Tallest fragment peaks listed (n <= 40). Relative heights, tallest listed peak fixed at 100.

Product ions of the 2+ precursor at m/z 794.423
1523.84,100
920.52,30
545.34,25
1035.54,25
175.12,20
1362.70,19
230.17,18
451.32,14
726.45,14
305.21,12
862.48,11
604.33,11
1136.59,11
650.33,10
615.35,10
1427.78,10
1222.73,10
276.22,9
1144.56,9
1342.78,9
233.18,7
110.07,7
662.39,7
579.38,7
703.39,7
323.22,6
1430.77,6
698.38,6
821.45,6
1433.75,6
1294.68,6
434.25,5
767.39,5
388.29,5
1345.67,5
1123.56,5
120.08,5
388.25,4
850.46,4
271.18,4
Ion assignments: [(175.12, "y1 +R"), (545.34, "y5"), (821.45, "y7 +FE"), (920.52, "y8 +V"), (1035.54, "y9 +D"), (1136.59, "y10 +T"), (767.39, "b4"), (271.18, "y2-17"), (604.33, "b3-64"), (703.39, "b4-64"), (850.46, "b5-64"), (1123.56, "b8-64"), (120.08, "immonium F"), (305.21, "intact tag")]
Assignment: (+304.21)-M(+15.99)TDVFEGSIIR
How sure: confident
Molecular formula: C63[13C]7H115N15[15N]2O22S
Monoisotopic mass: 1586.8299 Da
Explained intensity: 35%
Backbone bonds with an ion: 6 of 10
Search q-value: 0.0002
Observed mass: 1586.831 Da
Order not shown by the fragments: F5-E6, G7-I10

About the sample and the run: Material from Mus musculus was analysed. The sample: strain: C57BL/6J; genotype: wild type; mixed in run: ages 6, 15, 24 and 30 months. Digest: trypsin. Run on Orbitrap Fusion Lumos.